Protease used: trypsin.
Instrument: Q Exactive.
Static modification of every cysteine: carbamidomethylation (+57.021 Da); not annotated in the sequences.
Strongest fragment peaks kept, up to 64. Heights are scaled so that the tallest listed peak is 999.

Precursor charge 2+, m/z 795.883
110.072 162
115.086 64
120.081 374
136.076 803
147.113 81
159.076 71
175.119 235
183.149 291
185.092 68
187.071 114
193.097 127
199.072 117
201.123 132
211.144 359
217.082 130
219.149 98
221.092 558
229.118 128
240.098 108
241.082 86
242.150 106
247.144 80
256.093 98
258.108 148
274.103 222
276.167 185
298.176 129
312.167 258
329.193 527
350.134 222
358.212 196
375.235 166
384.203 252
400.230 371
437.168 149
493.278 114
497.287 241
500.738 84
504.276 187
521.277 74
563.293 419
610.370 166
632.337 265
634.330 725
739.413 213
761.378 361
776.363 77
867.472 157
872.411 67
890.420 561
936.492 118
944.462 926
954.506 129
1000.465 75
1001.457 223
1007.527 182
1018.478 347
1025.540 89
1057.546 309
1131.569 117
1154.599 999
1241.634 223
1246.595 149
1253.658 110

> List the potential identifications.
YGESPLFYAYAPGR 99%

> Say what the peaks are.
175.12 (y1), 329.19 (y3), 400.23 (y4), 563.29 (y5), 634.33 (y6), 944.46 (y8), 1057.55 (y9), 1154.60 (y10), 1241.63 (y11), 221.09 (b2), 350.13 (b3), 437.17 (b4), 312.17 (y3-17), 776.36 (b7-18), 193.10 (a2), 159.08 (internal GE-28), 183.15 (internal PL-28), 185.09 (internal SP), 187.07 (internal GE), 199.07 (internal ES-18), 211.14 (internal PL), 217.08 (internal ES), 256.09 (internal GES-18), 274.10 (internal GES), 298.18 (internal SPL), 358.21 (internal PLF), 521.28 (internal PLFY), 120.08 (immonium F), 136.08 (immonium Y)

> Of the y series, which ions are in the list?
y1, y3, y4, y5, y6, y8, y9, y10 and y11.

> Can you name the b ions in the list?
b2, b3 and b4.